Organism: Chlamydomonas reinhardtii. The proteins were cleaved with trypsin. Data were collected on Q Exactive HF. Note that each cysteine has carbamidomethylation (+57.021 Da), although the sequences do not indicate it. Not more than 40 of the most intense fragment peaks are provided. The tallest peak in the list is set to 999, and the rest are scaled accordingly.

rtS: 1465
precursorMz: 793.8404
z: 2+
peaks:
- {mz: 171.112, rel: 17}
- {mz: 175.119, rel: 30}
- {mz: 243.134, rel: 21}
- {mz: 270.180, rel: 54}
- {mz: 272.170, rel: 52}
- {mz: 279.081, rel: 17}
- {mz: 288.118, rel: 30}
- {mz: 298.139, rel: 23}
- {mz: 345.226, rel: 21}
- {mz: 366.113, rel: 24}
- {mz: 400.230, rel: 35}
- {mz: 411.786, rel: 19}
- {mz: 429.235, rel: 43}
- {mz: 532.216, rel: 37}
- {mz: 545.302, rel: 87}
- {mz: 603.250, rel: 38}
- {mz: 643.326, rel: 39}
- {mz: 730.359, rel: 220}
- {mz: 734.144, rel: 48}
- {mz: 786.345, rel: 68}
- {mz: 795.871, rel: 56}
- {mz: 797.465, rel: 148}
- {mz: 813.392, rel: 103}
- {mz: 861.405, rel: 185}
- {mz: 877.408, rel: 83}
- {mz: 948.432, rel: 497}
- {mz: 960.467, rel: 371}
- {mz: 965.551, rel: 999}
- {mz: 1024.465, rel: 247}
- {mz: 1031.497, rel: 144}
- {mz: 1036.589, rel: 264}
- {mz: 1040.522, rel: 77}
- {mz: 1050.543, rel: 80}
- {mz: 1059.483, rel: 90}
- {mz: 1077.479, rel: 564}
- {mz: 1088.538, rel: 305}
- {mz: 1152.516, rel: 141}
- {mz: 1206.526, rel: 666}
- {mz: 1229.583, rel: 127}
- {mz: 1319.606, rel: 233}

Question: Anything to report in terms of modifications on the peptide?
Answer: Yes, the peptide carries oxidation on M4 and oxidation on M8.

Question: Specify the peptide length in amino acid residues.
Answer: The peptide is 14 residues long.

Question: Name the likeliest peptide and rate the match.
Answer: TEGM(ox)GAFM(ox)SGWQPR [very high, 99%]

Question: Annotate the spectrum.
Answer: 175.12 is y_1; 272.17 is y_2; 288.12 is b_3; 400.23 is y_3; 643.33 is y_5; 730.36 is y_6; 813.39 is y_7-CH4SO; 877.41 is y_7; 960.47 is y_8-CH4SO; 1024.47 is y_8; 1031.50 is y_9-CH4SO; 1077.48 is y_9-H2O; 1152.52 is y_10

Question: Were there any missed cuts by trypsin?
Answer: No missed cleavages.

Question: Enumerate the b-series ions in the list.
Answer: b3.

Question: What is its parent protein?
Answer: Mitochondrial carrier protein (CHLRE_06g286250v5, A0A2K3DQ02), residues 270 to 283.

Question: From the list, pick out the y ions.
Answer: y1, y2, y3, y5, y6, y7, y8 and y10.